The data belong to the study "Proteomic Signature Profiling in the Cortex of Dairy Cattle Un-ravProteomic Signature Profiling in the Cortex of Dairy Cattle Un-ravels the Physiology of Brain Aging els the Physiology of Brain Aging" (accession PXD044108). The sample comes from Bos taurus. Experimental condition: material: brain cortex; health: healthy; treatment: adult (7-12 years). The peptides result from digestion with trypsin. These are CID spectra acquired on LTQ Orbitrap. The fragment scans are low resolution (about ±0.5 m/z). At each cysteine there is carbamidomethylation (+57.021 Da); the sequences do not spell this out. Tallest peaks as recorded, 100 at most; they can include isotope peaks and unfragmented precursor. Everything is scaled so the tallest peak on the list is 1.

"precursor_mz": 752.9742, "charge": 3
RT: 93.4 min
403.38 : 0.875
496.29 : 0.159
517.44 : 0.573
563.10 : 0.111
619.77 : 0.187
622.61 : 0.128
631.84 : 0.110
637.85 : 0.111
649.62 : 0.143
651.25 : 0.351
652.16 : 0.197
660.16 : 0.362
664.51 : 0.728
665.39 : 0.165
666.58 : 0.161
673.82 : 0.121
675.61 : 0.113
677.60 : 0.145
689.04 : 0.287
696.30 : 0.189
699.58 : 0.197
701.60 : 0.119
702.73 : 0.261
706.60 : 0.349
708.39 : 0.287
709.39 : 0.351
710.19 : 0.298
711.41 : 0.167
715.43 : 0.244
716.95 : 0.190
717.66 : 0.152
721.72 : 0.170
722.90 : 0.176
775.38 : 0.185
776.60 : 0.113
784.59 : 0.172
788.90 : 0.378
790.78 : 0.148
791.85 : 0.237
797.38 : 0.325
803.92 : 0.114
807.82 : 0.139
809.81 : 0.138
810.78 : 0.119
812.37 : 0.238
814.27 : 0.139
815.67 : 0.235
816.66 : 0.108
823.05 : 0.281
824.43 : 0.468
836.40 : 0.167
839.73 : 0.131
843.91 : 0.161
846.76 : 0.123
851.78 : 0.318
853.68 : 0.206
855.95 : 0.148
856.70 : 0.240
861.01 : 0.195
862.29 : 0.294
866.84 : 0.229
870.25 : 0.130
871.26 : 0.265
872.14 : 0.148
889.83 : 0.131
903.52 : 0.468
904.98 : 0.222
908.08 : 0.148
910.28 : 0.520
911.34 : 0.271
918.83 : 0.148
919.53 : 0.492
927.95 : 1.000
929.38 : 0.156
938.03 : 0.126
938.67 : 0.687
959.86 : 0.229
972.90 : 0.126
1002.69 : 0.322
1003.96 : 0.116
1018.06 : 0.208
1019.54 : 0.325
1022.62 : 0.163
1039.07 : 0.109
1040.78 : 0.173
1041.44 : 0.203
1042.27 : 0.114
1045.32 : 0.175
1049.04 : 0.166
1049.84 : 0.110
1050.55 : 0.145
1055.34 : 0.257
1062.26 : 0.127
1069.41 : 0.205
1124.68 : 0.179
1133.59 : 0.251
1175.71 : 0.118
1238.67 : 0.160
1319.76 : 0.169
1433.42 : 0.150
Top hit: LDCHVCAYNGENCFNPMR
Posterior probability: 99%
PTMs: only the fixed ones | Elemental formula: C92H137N29O30S4 | Share of listed intensity explained: 31% | Cleavages seen: 8 of 17 | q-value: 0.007 | Protein match: Ly-6/neurotoxin-like protein 1 (LYNX1, Q1RMQ4) | Peptide ends: one end was not made by the enzyme | Order not fixed by the main ion series: L1-A7, G10-E11, P16-R18
Fragment assignments: 403.38 = y3; 517.44 = y4; 563.10 = y9++; 660.16 = b11++; 664.51 = y5; 665.39 = y5 M+1; 701.60 = y11++; 717.66 = b12++; 797.38 = b13++; 824.43 = y6; 871.26 = b14++; 927.95 = b15++; 938.67 = y7; 1019.54 = b8; 1050.55 = y8-NH3; 1124.68 = y9; 1133.59 = b9; 1238.67 = y10; 1319.76 = b11